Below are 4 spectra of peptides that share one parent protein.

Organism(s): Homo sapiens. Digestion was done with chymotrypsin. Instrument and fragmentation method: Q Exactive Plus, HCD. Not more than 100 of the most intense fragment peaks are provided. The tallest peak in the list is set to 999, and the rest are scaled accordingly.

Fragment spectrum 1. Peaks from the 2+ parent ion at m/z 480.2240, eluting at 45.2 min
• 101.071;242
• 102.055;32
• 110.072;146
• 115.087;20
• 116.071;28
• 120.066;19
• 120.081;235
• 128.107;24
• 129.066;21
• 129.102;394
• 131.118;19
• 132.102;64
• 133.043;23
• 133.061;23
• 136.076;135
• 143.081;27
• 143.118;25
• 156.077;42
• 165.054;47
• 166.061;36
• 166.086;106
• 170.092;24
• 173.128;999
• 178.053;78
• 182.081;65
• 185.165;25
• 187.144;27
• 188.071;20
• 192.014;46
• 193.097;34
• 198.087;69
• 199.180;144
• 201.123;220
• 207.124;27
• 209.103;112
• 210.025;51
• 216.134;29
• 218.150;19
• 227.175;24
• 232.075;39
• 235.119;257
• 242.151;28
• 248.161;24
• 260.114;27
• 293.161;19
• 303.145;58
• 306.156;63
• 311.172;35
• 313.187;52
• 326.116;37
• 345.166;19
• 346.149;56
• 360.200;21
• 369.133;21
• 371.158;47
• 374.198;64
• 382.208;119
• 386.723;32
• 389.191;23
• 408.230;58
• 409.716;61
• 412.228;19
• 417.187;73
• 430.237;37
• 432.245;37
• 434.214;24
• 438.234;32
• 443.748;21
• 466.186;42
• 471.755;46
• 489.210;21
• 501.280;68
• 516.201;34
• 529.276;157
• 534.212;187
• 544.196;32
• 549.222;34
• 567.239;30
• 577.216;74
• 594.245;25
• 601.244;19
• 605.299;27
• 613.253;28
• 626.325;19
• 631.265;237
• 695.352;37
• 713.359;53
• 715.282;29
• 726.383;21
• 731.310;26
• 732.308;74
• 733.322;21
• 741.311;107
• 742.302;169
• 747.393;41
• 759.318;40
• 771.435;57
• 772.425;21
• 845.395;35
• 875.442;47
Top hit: SLQPHAC[Carbamidomethyl]F [99%]
Annotated peaks: 101.07 [immonium Q] | 110.07 [immonium H] | 120.08 [immonium F] | 133.04 [immonium C(cam)] | 166.09 [y1+] | 173.13 [a2+] | 201.12 [b2+] | 306.16 [int. PHA] | 311.17 [b3-H2O+] | 326.12 [y2+] | 369.13 [int. HAC[Carbamidomethyl]] | 434.21 [int. QPHA] | 466.19 [int. PHAC[Carbamidomethyl]] | 516.20 [y4-H2O+] | 534.21 [y4+] | 631.27 [y5+] | 742.30 [y6-NH3+] | 759.32 [y6+]

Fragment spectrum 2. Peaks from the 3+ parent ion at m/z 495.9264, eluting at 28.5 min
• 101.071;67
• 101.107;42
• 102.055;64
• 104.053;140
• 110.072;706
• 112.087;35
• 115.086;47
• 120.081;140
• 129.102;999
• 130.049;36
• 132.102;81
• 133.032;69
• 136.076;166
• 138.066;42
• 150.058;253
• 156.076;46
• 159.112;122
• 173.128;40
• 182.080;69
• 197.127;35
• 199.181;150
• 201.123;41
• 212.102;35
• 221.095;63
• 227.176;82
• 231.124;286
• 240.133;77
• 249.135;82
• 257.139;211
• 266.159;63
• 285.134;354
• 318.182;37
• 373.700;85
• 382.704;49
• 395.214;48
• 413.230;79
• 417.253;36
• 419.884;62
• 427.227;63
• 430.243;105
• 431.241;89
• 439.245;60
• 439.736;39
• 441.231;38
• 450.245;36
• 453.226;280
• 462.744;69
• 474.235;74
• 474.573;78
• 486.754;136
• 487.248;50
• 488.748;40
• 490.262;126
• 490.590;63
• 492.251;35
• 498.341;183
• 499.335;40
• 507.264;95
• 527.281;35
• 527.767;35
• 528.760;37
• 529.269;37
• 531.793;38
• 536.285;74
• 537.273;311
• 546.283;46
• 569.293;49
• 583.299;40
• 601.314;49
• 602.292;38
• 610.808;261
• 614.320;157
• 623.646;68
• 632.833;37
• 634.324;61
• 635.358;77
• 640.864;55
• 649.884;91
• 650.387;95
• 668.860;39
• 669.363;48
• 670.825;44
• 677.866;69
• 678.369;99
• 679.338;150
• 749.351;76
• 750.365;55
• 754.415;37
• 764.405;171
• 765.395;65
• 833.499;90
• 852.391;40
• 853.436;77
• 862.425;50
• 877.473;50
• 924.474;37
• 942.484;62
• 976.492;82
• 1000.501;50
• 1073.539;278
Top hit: KHFPNIDREKAM [99%]
Annotated peaks: 101.11 [a1+] | 102.06 [immonium E] | 104.05 [immonium M] | 110.07 [immonium H] | 112.09 [immonium R-NH3] | 120.08 [immonium F] | 150.06 [y1+] | 221.10 [y2+] | 249.14 [b2-NH3+] | 266.16 [b2+] | 395.21 [b3-H2O+] | 413.23 [b3+] | 453.23 [y11+++] | 488.75 [y8++] | 528.76 [y9-NH3++] | 529.27 [int. DREK] | 537.27 [y9++] | 569.29 [b9++] | 602.29 [y10-NH3++] | 610.81 [y10++] | 668.86 [b11++] | 669.36 [b11++ M+1] | 670.83 [y11-NH3++] | 679.34 [y11++] | 976.49 [y8+] | 1073.54 [y9+]

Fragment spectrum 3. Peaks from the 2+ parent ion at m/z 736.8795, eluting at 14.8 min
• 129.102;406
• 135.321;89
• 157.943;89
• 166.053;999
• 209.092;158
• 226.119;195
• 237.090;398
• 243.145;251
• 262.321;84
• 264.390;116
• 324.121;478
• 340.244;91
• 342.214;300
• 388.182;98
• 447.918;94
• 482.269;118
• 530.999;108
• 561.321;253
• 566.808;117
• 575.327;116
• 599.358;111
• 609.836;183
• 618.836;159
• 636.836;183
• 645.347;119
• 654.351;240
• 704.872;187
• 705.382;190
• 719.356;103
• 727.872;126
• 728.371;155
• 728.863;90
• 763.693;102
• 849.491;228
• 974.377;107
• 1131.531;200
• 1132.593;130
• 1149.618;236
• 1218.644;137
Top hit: NKVKEHINSVSAM[Oxidation] [99%]
Annotated peaks: 166.05 [y1+] | 226.12 [b2-NH3+] | 237.09 [y2+] | 243.15 [b2+] | 324.12 [y3+] | 342.21 [b3+] | 388.18 [int. NSVS] | 482.27 [b8++] | 566.81 [b10-NH3++] | 575.33 [b10++] | 599.36 [b5+] | 609.84 [b11-H2O++] | 618.84 [b11++] | 645.35 [b12-H2O++] | 654.35 [b12++] | 727.87 [parent-H2O++] | 728.37 [parent-NH3++] | 849.49 [b7+] | 1131.53 [y10+] | 1132.59 [b10-NH3+] | 1149.62 [b10+] | 1218.64 [b11-H2O+]

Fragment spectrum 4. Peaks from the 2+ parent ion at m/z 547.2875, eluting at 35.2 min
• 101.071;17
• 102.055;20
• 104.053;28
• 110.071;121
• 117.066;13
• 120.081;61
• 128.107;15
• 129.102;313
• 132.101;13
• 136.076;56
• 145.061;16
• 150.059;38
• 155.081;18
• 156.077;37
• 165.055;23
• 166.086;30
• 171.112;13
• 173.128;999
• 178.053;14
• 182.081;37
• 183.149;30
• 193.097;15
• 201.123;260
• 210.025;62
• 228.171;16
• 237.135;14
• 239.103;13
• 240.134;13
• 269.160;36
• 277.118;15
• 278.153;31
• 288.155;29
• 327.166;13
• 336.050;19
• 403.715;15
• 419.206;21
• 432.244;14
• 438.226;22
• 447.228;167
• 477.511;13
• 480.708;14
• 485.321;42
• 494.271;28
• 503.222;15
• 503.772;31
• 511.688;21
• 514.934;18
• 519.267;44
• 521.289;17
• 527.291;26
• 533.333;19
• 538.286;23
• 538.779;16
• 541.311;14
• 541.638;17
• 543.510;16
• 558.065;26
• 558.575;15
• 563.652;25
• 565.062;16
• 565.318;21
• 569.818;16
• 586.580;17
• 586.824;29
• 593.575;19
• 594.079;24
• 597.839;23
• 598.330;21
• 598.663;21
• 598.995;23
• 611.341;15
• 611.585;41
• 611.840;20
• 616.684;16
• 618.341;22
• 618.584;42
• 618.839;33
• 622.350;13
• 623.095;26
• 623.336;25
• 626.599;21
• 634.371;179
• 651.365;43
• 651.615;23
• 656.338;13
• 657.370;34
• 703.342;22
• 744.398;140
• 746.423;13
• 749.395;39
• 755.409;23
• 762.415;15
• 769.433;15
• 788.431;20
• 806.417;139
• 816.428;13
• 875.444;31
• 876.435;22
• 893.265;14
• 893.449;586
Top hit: SLSGDSRLKM [99%]
Annotated peaks: 104.05 [immonium M] | 117.07 [int. SG-CO] | 145.06 [int. SG] | 150.06 [y1+] | 173.13 [a2+] | 201.12 [b2+] | 278.15 [y2+] | 288.16 [b3+] | 327.17 [b4-H2O+] | 403.72 [y7++] | 438.23 [y8-H2O++] | 447.23 [y8++] | 485.32 [int. SRLK] | 503.77 [y9++] | 538.29 [parent-H2O++] | 634.37 [y5+] | 703.34 [b7+] | 749.40 [y6+] | 806.42 [y7+] | 816.43 [b8+] | 875.44 [y8-H2O+] | 893.45 [y8+]

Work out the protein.
Cytoplasmic dynein 1 heavy chain 1 (DYNC1H1, Q14204).